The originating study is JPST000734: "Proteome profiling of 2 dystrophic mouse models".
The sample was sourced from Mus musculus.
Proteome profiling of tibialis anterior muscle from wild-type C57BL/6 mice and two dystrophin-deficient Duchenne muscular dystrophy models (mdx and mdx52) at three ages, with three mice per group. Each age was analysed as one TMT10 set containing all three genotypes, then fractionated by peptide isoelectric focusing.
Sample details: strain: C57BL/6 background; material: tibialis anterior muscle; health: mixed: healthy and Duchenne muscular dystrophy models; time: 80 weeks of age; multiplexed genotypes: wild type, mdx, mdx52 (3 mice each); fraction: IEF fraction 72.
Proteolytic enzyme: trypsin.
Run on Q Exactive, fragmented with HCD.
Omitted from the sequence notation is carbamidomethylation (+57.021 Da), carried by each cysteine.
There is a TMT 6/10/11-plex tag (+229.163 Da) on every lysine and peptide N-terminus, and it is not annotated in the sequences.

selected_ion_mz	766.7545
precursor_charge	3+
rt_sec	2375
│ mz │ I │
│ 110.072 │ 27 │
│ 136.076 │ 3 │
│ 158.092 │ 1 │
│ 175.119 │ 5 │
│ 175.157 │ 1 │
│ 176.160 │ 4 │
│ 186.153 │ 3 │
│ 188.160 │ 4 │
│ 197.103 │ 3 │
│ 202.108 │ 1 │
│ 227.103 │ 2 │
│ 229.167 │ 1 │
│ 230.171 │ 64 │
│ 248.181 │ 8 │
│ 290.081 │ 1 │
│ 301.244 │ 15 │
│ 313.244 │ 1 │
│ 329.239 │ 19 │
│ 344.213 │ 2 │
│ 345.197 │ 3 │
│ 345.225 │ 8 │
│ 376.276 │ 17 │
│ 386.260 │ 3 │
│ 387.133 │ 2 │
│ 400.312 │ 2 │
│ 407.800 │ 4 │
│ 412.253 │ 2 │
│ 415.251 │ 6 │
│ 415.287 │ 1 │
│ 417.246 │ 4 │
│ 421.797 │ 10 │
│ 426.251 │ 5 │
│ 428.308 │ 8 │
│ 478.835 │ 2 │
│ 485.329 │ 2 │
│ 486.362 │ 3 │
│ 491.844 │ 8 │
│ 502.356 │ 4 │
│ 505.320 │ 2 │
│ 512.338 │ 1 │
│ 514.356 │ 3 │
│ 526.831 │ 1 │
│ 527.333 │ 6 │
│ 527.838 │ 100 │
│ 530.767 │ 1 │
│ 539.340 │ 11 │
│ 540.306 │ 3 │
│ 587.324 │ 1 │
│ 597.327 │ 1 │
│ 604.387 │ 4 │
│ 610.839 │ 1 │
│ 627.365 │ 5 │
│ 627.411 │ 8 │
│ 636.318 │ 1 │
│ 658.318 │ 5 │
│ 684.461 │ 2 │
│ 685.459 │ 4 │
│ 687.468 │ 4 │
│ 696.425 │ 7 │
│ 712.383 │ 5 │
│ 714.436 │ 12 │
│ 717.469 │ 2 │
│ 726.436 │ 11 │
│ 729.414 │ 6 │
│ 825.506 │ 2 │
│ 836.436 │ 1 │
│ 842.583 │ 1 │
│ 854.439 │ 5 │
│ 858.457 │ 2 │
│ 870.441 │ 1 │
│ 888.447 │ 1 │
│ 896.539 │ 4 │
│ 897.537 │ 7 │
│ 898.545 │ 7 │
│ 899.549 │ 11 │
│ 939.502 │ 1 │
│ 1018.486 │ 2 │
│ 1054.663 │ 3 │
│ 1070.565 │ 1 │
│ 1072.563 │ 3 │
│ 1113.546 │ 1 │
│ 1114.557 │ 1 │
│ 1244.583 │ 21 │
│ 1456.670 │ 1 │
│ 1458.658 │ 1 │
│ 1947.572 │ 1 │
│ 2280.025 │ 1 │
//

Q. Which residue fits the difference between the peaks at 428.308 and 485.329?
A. With a residue mass of 57.021, glycine (G) matches the gap of 57.021.

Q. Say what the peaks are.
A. 136.076 [Imm-Y] | 227.103 [int. PE] | 230.171 [tag ion] | 290.081 [int. EC] | 301.244 [a1] | 329.239 [b1] | 376.276 [y1] | 387.133 [int. PEC] | 400.312 [a2] | 415.287 [int. GK] | 421.797 [b4++] | 428.308 [b2] | 485.329 [b3] | 512.338 [int. GKP] | 514.356 [int. VGK] | 527.838 [b6++] | 539.340 [y2] | 627.365 [int. GKPD] | 712.383 [y3-NH3] | 729.414 [y3] | 842.583 [b4] | 858.457 [y4] | 1018.486 [y5] | 1054.663 [b6] | 1244.583 [y7] | 1456.670 [y9]

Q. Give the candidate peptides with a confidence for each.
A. VVGKPDPECEW(kyn)YK (confidence 90%)

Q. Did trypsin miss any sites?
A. No site was missed.